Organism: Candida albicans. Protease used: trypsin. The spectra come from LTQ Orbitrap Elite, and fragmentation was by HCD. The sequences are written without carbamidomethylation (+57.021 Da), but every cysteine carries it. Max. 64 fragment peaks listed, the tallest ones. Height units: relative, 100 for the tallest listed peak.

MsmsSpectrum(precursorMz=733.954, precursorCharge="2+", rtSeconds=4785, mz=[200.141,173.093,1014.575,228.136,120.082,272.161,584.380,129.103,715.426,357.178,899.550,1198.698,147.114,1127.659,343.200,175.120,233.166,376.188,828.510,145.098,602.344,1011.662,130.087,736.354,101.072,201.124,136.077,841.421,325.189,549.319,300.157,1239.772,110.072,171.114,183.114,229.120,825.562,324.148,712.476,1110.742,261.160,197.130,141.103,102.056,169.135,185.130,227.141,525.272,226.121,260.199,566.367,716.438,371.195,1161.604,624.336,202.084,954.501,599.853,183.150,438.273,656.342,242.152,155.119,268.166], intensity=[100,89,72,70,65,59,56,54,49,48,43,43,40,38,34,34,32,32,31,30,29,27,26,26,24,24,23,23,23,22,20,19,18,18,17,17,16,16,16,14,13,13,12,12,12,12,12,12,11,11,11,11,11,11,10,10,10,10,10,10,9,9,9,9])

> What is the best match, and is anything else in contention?
NIEVSVLKPGAVIK
Estimated probability: 99%
Other candidates: none

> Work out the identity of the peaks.
imm. E at 102.056 | y1-H2O+ at 129.103 | y1-NH3+ at 130.087 | y1+ at 147.114 | a2+ at 200.141 | internal PGA at 226.121 | b2+ at 228.136 | y2+ at 260.199 | internal PGAV at 325.189 | b3+ at 357.178 | internal PGAVI at 438.273 | b5-H2O+ at 525.272 | y6+ at 584.380 | b6-H2O+ at 624.336 | y7+ at 712.476 | y8+ at 825.562 | y10+ at 1011.662 | y12+ at 1239.772

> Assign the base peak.
At m/z 200.141 the ion is a2+, which denotes the first 2 residues (NI), charge 1+, minus CO.

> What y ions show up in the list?
y1, y2, y6, y7, y8, y10 and y12.

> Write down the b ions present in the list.
b2 and b3.